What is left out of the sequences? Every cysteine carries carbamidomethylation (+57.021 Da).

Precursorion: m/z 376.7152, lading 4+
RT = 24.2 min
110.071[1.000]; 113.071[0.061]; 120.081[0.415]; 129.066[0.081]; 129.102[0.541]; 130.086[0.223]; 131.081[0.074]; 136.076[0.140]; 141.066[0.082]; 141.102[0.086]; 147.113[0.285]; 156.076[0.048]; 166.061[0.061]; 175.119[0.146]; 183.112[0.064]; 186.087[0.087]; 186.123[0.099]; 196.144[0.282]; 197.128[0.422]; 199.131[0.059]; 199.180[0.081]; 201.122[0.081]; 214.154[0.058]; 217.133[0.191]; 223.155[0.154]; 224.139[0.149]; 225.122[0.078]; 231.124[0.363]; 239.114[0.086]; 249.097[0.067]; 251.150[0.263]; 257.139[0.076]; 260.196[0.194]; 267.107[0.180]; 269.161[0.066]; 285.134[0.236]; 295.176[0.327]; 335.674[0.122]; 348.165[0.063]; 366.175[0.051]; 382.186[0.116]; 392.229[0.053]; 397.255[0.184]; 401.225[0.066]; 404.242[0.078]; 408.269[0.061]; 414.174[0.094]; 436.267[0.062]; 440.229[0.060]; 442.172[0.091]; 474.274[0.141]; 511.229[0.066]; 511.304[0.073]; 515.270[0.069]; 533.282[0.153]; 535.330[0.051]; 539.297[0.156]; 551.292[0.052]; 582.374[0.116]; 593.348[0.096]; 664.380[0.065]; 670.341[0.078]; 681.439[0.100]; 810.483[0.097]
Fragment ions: imm. H (110.071), imm. F (120.081), y(1)-18 (129.102), y(1)-17 (130.086), y(1) (147.113), y(3)^2 (199.131), a(2) (214.154), b(2)-18 (224.139), b(2)-17 (225.122), y(2) (260.196), b(3)-18 (295.176), internal HEV-18 (348.165), internal HEV (366.175), internal PFH (382.186), b(4)-18 (392.229), y(3) (397.255), internal FHE (414.174), internal GKHL (436.267), y(8)^2 (474.274), internal PFHE (511.229), b(5)-18 (539.297), y(5) (582.374), y(6) (681.439), y(7) (810.483)
Peptide: QLAPFHEVGKHLK, secure
Modified residues: none | Calculated monoisotopic mass: 1502.8358 Da | Bonds covered: 7 of 12 | Observed mass: 1502.832 Da

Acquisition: These are HCD spectra. The sample consists of synthetic peptides.